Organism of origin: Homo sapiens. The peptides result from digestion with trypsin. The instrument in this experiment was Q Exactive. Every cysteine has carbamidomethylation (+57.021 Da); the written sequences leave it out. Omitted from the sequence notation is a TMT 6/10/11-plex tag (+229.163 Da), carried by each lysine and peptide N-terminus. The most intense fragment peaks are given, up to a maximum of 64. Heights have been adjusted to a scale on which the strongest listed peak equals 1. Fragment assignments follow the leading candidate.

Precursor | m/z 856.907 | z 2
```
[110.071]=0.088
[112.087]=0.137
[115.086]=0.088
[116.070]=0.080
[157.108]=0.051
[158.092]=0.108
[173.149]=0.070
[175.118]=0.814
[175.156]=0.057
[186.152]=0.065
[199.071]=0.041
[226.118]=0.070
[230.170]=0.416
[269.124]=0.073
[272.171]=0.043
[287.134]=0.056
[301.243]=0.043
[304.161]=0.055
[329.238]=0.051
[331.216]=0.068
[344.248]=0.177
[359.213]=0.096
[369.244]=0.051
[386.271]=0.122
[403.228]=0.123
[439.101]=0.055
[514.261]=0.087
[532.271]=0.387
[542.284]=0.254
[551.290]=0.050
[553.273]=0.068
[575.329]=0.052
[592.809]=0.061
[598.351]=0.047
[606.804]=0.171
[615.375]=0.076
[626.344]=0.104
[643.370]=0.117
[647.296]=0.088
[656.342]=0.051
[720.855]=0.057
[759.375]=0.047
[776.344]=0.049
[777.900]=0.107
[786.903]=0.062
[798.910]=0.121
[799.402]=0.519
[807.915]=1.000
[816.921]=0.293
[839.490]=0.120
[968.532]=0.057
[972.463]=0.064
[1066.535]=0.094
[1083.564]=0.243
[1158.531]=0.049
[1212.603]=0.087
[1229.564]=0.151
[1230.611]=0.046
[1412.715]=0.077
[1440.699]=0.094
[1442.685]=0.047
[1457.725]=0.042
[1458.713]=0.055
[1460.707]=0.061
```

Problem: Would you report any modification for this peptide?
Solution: Yes. To report: phosphorylation on T6.

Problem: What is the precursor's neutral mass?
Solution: The calculation (m/z − 1.00728) × 2 returns 1711.799 Da.

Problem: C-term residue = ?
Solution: Arginine [R].

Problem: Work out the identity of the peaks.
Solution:
m/z 807.915: precursor-H3PO4++
m/z 175.118: y1
m/z 230.170: intact tag
m/z 532.271: y4
m/z 542.284: b8-H3PO4++
m/z 1083.564: b8-H3PO4
m/z 606.804: b9-H3PO4++
m/z 1229.564: y11-H3PO4
m/z 112.087: imm(R-NH3)
m/z 403.228: y3
m/z 386.271: b1
m/z 839.490: b6-H3PO4
m/z 643.370: b4
m/z 158.092: y1-NH3
m/z 626.344: b4-NH3
m/z 647.296: y5
m/z 1212.603: b9-H3PO4
m/z 514.261: y4-H2O
m/z 615.375: a4
m/z 972.463: y8-H3PO4
m/z 720.855: b11-H3PO4++
m/z 968.532: b7-H3PO4
m/z 287.134: y2-NH3
m/z 304.161: y2
m/z 656.342: b10-H3PO4++
m/z 157.108: y1-H2O
m/z 776.344: y6
m/z 1158.531: y10-H3PO4

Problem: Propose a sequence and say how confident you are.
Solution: RAGELT[+79.9663]EDEVER
Conf.: 0.99

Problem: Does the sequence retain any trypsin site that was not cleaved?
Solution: 1, on the C-terminal side of R1.